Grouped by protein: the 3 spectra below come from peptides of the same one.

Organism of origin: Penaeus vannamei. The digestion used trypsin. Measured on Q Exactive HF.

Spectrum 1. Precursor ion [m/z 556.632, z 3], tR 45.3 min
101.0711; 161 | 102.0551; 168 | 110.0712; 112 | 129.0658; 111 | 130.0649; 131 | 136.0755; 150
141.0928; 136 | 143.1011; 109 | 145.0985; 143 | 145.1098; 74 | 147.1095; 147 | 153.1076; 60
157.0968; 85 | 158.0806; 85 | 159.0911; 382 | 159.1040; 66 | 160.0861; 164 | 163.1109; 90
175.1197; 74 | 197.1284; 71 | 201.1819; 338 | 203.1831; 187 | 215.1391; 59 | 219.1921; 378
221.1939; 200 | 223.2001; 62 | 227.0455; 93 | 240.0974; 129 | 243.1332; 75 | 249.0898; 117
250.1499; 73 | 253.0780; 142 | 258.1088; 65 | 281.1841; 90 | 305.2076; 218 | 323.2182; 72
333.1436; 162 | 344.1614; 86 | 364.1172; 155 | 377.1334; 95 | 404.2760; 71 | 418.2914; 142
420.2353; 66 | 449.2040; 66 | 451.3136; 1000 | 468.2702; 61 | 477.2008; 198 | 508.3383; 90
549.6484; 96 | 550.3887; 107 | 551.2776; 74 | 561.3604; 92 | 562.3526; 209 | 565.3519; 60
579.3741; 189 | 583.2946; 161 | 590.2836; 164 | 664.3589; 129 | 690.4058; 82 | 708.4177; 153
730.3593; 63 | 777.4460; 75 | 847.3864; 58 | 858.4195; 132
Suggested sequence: M[Oxidation]TDLLEQIEQK[iTRAQ8plex], 99%
Matched peaks: 451.3136 (y1+), 562.3526 (y2-NH3+), 477.2008 (b4+), 579.3741 (y2+), 102.0551 (E immonium), 590.2836 (b5+), 101.0711 (Q immonium), 364.1172 (b3+), 708.4177 (y3+), 249.0898 (b2+), 690.4058 (y3-H2O+), 449.2040 (a4+), 847.3864 (b7+)

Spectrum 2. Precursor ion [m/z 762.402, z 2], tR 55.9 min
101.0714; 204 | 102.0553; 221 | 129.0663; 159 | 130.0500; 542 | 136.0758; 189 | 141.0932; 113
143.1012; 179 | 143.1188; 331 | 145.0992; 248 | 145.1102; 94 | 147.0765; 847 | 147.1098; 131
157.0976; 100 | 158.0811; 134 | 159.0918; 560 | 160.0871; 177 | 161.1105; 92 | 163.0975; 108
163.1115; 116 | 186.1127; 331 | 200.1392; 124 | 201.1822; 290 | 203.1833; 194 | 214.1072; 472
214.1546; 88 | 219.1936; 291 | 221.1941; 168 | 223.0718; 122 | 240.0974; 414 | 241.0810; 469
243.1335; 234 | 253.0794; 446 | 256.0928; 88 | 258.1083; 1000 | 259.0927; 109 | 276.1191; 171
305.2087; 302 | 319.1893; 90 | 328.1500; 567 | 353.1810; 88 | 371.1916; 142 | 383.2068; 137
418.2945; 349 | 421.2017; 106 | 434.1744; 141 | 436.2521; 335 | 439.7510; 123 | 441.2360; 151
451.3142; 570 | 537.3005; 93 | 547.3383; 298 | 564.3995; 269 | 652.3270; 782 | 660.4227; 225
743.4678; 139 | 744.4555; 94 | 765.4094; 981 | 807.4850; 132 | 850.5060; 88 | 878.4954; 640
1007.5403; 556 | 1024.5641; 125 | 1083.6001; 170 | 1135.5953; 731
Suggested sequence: [iTRAQ8plex]-MTDLLEQIEQ, 99%
Matched peaks: 258.1083 (y2-H2O+), 765.4094 (b4+), 147.0765 (y1+), 652.3270 (b3+), 1135.5953 (b7+), 878.4954 (b5+), 1007.5403 (b6+), 130.0500 (y1-NH3+), 436.2521 (b1+), 102.0553 (E immonium), 101.0714 (Q immonium), 276.1191 (y2+), 129.0663 (y1-H2O+), 371.1916 (y3-H2O+), 259.0927 (y2-NH3+), 537.3005 (b2+), 850.5060 (a5+)

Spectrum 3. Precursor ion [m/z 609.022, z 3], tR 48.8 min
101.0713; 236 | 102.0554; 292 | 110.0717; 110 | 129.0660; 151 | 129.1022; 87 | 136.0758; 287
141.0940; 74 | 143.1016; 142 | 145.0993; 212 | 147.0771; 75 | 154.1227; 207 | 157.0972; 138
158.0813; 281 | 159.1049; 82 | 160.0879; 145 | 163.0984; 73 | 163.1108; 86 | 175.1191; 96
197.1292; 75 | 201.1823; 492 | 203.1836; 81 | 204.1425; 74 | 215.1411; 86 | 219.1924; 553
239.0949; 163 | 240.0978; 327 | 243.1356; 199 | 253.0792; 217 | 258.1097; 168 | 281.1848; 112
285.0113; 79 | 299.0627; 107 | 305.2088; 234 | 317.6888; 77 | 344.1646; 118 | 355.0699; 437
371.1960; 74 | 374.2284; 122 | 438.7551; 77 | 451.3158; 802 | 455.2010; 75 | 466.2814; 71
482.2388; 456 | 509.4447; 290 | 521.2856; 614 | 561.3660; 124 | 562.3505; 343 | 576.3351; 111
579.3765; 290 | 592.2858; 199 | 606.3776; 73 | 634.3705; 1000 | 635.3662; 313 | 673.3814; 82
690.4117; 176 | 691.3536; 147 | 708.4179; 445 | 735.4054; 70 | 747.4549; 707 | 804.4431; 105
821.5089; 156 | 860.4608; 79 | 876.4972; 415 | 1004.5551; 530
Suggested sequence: [iTRAQ8plex]-TDLLEQIEQK[iTRAQ8plex], 99%
Matched peaks: 634.3705 (b3+), 451.3158 (y1+), 747.4549 (b4+), 521.2856 (b2+), 1004.5551 (b6+), 708.4179 (y3+), 876.4972 (b5+), 562.3505 (y2-NH3+), 102.0554 (E immonium), 579.3765 (y2+), 101.0713 (Q immonium), 690.4117 (y3-H2O+), 821.5089 (y4+), 561.3660 (y2-H2O+), 606.3776 (a3+), 466.2814 (y5-H2O++)

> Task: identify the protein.
Receptor expression-enhancing protein (C7M84_004899, A0A3R7PTC9).

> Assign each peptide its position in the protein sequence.
MTDLLEQIEQ (22-31), MTDLLEQIEQK (22-32), TDLLEQIEQK (23-32).

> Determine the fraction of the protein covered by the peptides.
11 of 184 residues, which is 6%.